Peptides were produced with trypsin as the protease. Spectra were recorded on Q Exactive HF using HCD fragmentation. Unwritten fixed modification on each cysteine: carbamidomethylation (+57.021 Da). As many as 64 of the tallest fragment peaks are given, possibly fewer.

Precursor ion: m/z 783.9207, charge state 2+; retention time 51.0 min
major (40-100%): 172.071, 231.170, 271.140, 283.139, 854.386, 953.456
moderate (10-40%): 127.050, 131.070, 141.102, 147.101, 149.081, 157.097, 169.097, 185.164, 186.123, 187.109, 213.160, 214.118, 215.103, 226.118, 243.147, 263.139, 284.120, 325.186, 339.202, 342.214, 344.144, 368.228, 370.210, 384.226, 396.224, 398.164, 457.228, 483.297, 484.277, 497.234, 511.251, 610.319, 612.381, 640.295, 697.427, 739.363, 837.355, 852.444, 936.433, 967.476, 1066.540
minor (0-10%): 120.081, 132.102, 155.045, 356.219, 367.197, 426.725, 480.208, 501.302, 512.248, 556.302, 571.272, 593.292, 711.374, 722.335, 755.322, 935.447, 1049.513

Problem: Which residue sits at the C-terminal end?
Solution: Leucine or isoleucine, L/I.

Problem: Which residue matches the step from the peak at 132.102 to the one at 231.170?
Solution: It works out to 99.068, which fits valine (V) (residue mass 99.068).

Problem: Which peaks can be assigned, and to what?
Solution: y1 132.102 | a2 187.109 | y2-H2O 213.160 | b2 215.103 | y2 231.170 | VGN internal 271.140 | PAN internal 283.139 | DEV internal 344.144 | VGNV internal 370.210 | y4-H2O 384.226 | PANI internal 396.224 | DPAN internal 398.164 | IDEV internal 457.228 | b5-NH3 480.208 | y5-NH3 484.277 | b5 497.234 | y5 501.302 | PANID internal 511.251 | b6-NH3 593.292 | b6 610.319 | PANIDE internal 640.295 | b8-NH3 837.355 | b8 854.386 | b9-H2O 935.447 | b9-NH3 936.433 | b9 953.456 | b10-NH3 1049.513 | b10 1066.540

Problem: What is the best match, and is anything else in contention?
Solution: VDPANIDEVIVGNVL
Match probability: 98%

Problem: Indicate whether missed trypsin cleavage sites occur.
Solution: None.